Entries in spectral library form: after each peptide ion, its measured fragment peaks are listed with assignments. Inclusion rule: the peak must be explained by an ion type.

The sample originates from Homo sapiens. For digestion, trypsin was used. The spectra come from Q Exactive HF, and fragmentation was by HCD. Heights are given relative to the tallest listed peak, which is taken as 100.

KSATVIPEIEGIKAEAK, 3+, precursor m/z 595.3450
Ion at 129.10, int. 100 = y1-H2O
Ion at 130.09, int. 19 = y1-NH3
Ion at 147.11, int. 26 = y1
Ion at 199.11, int. 22 = b2-NH3
Ion at 201.12, int. 25 = y2-NH3
Ion at 218.15, int. 41 = y2
Ion at 487.29, int. 31 = b5
Ion at 546.33, int. 31 = y5
Ion at 592.83, int. 56 = y11^2+
Ion at 600.37, int. 73 = b6
Ion at 716.43, int. 46 = y7
Ion at 826.47, int. 59 = b8
Ion at 845.47, int. 44 = y8
Ion at 958.56, int. 29 = y9
Ion at 1184.65, int. 78 = y11
Confidence: 99%

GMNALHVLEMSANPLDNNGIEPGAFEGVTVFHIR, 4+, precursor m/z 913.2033
Ion at 326.17, int. 21 = PLD internal
Ion at 425.26, int. 14 = y3
Ion at 502.23, int. 17 = PGAFE internal
Ion at 572.33, int. 35 = y4
Ion at 624.29, int. 23 = b6
Ion at 671.40, int. 15 = y5
Ion at 706.37, int. 7 = y13-H2O^2+
Ion at 715.38, int. 47 = y13^2+
Ion at 723.36, int. 27 = b7
Ion at 770.90, int. 14 = y14-H2O^2+
Ion at 771.40, int. 15 = y14-NH3^2+
Ion at 772.45, int. 55 = y6
Ion at 836.45, int. 29 = b8
Ion at 871.52, int. 12 = y7
Ion at 928.54, int. 71 = y8
Ion at 965.49, int. 36 = b9
Ion at 1057.58, int. 41 = y9
Ion at 1096.54, int. 33 = b10
Ion at 1141.59, int. 7 = y21^2+
Ion at 1166.54, int. 13 = b11-NH3
Ion at 1204.64, int. 30 = y10
Ion at 1236.58, int. 19 = b12-H2O
Ion at 1237.56, int. 12 = b12-NH3
Ion at 1254.60, int. 17 = b12
Ion at 1332.70, int. 7 = y12
Ion at 1351.63, int. 8 = b13-NH3
Ion at 1368.64, int. 48 = b13
Ion at 1429.76, int. 100 = y13
Ion at 1558.81, int. 29 = y14
Confidence: 99%

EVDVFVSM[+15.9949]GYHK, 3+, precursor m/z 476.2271
Ion at 102.05, int. 9 = a1
Ion at 110.07, int. 17 = imm(H)
Ion at 120.08, int. 100 = imm(F)
Ion at 129.10, int. 36 = y1-H2O
Ion at 130.09, int. 9 = y1-NH3
Ion at 136.08, int. 9 = imm(Y)
Ion at 147.11, int. 13 = y1
Ion at 187.11, int. 65 = VS internal
Ion at 201.12, int. 39 = a2
Ion at 211.11, int. 20 = b2-H2O
Ion at 215.10, int. 23 = VD internal
Ion at 219.15, int. 56 = VF-CO internal
Ion at 247.14, int. 18 = VF internal
Ion at 266.16, int. 10 = y2-H2O
Ion at 284.17, int. 18 = y2
Ion at 326.14, int. 13 = b3-H2O
Ion at 362.17, int. 11 = DVF internal
Ion at 369.67, int. 10 = y6^2+
Ion at 492.73, int. 11 = y8^2+
Ion at 504.26, int. 11 = y4
Ion at 674.33, int. 34 = y6-CH4SO
Ion at 738.32, int. 58 = y6
Ion at 773.39, int. 14 = y7-CH4SO
Ion at 837.39, int. 18 = y7
Ion at 920.47, int. 9 = y8-CH4SO
Ion at 984.46, int. 9 = y8
Confidence: 99%